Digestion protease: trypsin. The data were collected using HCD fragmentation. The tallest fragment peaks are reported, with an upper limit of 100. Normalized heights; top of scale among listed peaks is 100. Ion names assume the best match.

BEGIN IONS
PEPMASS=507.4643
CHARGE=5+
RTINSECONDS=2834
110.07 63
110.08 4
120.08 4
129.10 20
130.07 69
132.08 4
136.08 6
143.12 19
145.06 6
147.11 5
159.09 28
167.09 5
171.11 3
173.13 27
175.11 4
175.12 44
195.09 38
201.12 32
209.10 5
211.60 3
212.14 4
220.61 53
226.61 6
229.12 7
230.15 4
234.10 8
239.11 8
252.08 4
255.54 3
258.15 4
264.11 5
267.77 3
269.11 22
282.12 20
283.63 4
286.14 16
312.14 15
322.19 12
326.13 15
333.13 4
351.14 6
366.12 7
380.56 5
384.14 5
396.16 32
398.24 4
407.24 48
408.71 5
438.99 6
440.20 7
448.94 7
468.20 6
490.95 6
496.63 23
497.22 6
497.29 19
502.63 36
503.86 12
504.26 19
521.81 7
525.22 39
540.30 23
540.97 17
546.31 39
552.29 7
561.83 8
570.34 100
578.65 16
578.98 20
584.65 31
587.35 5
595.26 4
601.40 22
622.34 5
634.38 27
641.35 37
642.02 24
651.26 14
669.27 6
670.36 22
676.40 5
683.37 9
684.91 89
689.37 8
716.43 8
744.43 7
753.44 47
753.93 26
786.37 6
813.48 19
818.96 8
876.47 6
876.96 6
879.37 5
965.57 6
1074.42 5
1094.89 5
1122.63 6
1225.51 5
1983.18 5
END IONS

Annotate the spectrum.
y1 +K = 147.11, y5 = 601.40, y8(2+) +WVR = 521.81, y9(2+) +P = 570.34, y9(3+) = 380.56, y10(2+) +K = 634.38, y11(2+) +T = 684.91, y12(2+) +H = 753.44, y12(3+) = 502.63, y13(2+) +M = 818.96, y13(3+) = 546.31, y14(2+) +D = 876.47, y14(3+) = 584.65, y15(3+) +L = 622.34, y16(3+) +G = 641.35, y17(3+) +S = 670.36, y18(3+) +G = 689.37, b2 +HG = 195.09, b3 +S = 282.12, b4 +W = 468.20, b5 +G = 525.22, b7 +SG = 669.27, y9-NH3 = 1122.63, y9-NH3(2+) = 561.83, y11-NH3(2+) = 676.40, y12-H2O(2+) = 744.43, b3-H2O = 264.11, b7-H2O = 651.26, b7-H2O(2+) = 326.13, b9-H2O = 879.37, a2 = 167.09, a4 = 440.20, precursor-H2O(5+) = 503.86, GS internal = 145.06, TK internal = 230.15, GLD internal = 286.14, Imm-H = 110.07, Imm-W = 159.09

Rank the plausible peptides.
  HGSWGSGLDMHTKPWVRARARK [probable]

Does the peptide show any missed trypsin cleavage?
Missed after R17, R19 and R21; count 3.

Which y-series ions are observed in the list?
y1, y5, y8, y9, y10, y11, y12, y13, y14, y15, y16, y17 and y18.

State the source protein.
Betaine--homocysteine S-methyltransferase 1 (BHMT, Q93088), residues 328 to 349.